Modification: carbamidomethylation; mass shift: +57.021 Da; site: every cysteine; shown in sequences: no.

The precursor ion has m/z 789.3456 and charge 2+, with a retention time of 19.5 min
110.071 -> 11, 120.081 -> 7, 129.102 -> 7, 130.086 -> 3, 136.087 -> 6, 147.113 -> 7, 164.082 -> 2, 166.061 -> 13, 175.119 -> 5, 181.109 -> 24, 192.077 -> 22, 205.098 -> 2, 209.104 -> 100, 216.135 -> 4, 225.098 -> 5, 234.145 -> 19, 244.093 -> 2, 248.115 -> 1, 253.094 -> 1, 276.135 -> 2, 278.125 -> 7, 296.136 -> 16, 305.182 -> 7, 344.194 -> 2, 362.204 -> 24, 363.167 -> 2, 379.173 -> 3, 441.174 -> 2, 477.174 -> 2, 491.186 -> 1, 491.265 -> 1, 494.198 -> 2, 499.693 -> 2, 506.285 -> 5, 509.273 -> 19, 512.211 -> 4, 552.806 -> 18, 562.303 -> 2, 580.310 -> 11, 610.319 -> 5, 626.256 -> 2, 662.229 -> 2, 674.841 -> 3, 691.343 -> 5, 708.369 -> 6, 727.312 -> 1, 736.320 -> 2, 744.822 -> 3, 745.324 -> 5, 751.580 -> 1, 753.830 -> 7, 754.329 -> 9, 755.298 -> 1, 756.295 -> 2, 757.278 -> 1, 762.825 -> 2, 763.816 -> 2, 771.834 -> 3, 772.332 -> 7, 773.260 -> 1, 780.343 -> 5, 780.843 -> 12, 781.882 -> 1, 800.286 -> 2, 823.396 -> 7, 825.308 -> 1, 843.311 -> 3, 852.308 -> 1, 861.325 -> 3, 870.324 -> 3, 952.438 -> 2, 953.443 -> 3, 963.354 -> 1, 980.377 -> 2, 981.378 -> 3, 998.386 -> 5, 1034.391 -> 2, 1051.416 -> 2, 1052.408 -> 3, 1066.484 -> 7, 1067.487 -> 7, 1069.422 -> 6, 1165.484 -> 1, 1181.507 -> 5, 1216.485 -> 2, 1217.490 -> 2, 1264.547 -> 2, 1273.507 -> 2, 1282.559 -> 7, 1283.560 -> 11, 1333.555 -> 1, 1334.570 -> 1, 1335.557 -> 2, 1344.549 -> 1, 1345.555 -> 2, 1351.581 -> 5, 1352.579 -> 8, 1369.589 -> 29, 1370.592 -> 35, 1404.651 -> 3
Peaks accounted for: imm. H = 110.071, imm. F = 120.081, y1-H2O = 129.102, y1-NH3 = 130.086, y1 = 147.113, a2 = 181.109, int. FG = 205.098, b2 = 209.104, y2-H2O = 216.135, int. HS = 225.098, y2 = 234.145, int. NQ[+0.9840] = 244.093, int. AFG = 276.135, b3-H2O = 278.125, b3 = 296.136, y3 = 305.182, y4-H2O = 344.194, y4 = 362.204, int. FGAS = 363.167, b4-H2O = 379.173, int. HSTD = 441.174, b9-NH3^2 = 491.186, y5-H2O = 491.265, b5-H2O = 494.198, b9^2 = 499.693, y5 = 509.273, b5 = 512.211, y6-H2O = 562.303, y6 = 580.310, b6 = 626.256, y7-NH3 = 691.343, y7 = 708.369, y14-H2O^2 = 744.822, y14-H2O^2+i = 745.324, y14^2 = 753.830, y14^2+i = 754.329, b7 = 755.298, parent-H2O^2 = 780.343, y8 = 823.396, b8-H2O = 852.308, b8 = 870.324, y9 = 952.438, y9+i = 953.443, b9-H2O = 980.377, b9-H2O+i = 981.378, b9 = 998.386, b10-H2O = 1051.416, y10 = 1066.484, y10+i = 1067.487, b10 = 1069.422, y11 = 1181.507, b11 = 1216.485, b11+i = 1217.490, y12-H2O = 1264.547, b12 = 1273.507, y12 = 1282.559, b13 = 1344.549, b13+i = 1345.555, y13-H2O = 1351.581, y13-H2O+i = 1352.579, y13 = 1369.589, y13+i = 1370.592
Best candidate: AHSTDNQ[+0.9840]DQAFGASK
Match probability: 0.98
PTMs: deamidation on Q7 | Calculated monoisotopic mass: 1576.6754 Da | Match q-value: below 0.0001 | Measured neutral mass: 1576.677 Da

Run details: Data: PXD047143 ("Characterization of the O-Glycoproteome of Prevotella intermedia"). The sample was obtained from Prevotella intermedia ATCC 25611 = DSM 20706. Sample details: strain: ATCC 25611. The proteins were cleaved with trypsin. Instrument of acquisition: Orbitrap Fusion Lumos.